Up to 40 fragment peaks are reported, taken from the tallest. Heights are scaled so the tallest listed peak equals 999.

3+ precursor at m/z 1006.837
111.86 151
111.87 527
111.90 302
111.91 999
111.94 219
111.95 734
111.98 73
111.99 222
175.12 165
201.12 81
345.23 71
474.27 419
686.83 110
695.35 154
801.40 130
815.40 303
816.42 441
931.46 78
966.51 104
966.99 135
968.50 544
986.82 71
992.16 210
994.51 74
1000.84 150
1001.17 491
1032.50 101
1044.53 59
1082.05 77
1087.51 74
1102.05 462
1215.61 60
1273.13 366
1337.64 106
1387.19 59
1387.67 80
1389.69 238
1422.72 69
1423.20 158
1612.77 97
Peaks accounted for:
175.12: y1
201.12: a2
345.23: y3
474.27: y4
686.83: b12 2+
695.35: y12 2+
815.40: b15 2+
816.42: y7
931.46: y8
966.51: y17 2+
968.50: y26 3+
1000.84: precursor-H2O 3+
1001.17: precursor-NH3 3+
1032.50: y9
1044.53: b19 2+
1087.51: b10
1102.05: b20 2+
1215.61: b22 2+
1273.13: b23 2+
1337.64: b24 2+
1387.19: b25 2+
1389.69: y12
1422.72: b26 2+
1612.77: b15-NH3
Call: DIASANRETERETGVPFITDVQDEVAR - 90%
Modifications: none; Formula: C126H204N38O48; Theoretical neutral mass: 3017.4690 Da; Matched intensity: 54%; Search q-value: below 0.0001

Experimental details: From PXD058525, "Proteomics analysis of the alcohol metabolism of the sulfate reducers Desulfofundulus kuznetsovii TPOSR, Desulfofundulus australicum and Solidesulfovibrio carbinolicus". Sample details: material: cells; genotype: wild type; treatment: electron donor: ethanol; dose: 20 mM; medium: sulfate basal medium with cobalt and vitamin B12; time: mid-exponential phase. Enzyme: trypsin. These are HCD spectra acquired on Orbitrap Exploris 480.